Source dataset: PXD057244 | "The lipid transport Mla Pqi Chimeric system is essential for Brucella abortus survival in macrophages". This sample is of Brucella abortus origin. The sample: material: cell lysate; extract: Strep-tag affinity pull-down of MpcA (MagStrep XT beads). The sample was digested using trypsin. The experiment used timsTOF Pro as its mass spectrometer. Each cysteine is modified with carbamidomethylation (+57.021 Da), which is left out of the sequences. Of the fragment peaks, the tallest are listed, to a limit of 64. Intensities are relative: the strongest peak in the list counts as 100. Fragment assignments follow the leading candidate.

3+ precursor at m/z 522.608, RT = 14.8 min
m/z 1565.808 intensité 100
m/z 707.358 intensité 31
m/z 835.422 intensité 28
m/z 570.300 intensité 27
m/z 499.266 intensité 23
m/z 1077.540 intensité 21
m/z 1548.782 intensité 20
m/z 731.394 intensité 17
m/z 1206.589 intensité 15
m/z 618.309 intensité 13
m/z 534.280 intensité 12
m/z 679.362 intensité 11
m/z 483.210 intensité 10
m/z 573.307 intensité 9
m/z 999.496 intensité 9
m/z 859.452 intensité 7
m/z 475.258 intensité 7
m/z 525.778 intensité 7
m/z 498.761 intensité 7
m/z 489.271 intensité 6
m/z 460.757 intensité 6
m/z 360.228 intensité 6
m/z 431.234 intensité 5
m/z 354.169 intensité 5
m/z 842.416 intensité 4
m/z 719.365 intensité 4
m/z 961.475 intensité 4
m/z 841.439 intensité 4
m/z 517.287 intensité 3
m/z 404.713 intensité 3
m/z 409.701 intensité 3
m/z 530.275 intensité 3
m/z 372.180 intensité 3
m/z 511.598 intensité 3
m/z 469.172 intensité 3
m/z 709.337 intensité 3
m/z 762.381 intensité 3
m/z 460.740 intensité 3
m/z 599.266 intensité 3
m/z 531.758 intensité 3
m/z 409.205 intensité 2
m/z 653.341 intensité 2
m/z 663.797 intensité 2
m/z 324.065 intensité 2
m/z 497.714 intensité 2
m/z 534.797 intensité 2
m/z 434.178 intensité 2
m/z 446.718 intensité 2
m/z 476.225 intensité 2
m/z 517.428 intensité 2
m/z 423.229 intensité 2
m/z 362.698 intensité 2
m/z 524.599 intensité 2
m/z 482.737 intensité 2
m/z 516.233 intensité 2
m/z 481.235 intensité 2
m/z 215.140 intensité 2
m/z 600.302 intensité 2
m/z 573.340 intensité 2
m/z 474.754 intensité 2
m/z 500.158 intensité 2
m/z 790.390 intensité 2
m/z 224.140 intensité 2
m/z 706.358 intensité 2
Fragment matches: 360.228 y4, 489.271 y5, 618.309 y6, 731.394 y7, 859.452 y8, 498.761 y9^2, 534.280 y10^2, 499.266 b4, 570.300 b5, 707.358 b6, 835.422 b7, 474.754 b8^2, 1077.540 b9, 1206.589 b10, 653.341 b11^2, 600.302 y6-H2O, 841.439 y8-H2O, 842.416 y8-NH3, 409.205 b7-H2O^2, 409.701 b7-NH3^2, 530.275 b9-H2O^2, 679.362 a6, 1565.808 parent, 354.169 internal IEE-H2O, 372.180 internal IEE
Peptide call: RLNDAHQIEEVGGK (high)
Modified residues: none
Formula: C65H108N22O23
Bond coverage: 8 of 13
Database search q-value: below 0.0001
Source protein: Ketol-acid reductoisomerase (NADP(+)) (ilvC, Q57CC7)
Species: Brucella abortus
Precursor neutral mass: 1564.802 Da
Residues the ladder does not order: R1-D4, G12-K14